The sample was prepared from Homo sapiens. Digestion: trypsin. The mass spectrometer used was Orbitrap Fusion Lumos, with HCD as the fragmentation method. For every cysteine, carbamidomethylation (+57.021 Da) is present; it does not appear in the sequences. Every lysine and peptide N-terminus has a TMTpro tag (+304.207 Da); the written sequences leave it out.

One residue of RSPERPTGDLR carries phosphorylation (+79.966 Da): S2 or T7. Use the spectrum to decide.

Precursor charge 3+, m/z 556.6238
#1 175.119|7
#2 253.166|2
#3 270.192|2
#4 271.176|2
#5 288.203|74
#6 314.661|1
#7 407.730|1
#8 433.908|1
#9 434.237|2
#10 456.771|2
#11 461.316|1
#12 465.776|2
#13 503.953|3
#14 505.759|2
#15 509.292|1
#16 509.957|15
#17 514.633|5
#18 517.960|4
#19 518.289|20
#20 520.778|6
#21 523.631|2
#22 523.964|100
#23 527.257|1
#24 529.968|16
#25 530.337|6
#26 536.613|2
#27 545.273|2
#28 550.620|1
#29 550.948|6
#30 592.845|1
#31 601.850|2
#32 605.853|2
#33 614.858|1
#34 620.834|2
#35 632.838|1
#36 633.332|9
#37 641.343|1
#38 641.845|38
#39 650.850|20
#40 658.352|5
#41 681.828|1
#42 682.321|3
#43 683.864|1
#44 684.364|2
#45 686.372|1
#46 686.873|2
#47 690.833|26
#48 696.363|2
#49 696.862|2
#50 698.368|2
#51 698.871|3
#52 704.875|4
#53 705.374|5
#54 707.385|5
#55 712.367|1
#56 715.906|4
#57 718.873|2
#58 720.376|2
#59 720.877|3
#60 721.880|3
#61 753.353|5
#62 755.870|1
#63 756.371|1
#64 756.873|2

The position is S2, as in RS(+79.97)PERPTGDLR. For b5 2+ at 505.759, y9 2+ at 520.778 and y6 at 658.352, S2 gives a match and placement on T7 gives none.

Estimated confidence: confident
Annotation:
523.96  p-H3PO4 3+
288.20  y2
641.85  b9-H3PO4 2+
690.83  b9 2+
175.12  y1
550.95  p-NH3 3+
520.78  y9 2+
530.34  b2-H3PO4
658.35  y6
682.32  b9-NH3 2+
271.18  y2-NH3
456.77  b5-H3PO4 2+
505.76  b5 2+
270.19  y2-H2O
314.66  b2 2+
550.62  p-H2O 3+
461.32  b1
407.73  y7 2+
681.83  b9-H2O 2+